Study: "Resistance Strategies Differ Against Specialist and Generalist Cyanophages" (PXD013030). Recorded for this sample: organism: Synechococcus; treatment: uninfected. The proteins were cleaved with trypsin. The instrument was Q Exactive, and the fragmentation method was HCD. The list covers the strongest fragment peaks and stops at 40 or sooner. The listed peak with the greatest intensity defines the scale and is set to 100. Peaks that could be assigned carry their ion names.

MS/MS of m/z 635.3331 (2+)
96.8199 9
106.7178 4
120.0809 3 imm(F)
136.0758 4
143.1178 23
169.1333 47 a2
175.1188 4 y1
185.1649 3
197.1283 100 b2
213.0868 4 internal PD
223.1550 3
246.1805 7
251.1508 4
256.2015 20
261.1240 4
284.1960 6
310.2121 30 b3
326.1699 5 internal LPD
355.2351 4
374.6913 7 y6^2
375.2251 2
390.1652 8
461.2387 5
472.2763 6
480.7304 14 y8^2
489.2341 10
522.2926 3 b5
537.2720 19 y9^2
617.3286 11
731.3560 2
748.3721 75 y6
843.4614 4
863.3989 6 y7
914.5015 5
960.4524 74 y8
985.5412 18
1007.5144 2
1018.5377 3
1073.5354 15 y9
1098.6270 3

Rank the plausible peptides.
PVLPDPQFNSR
Chance of being right: 99%

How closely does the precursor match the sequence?
We calculate m/z 635.3329, so the error is +0.2 ppm.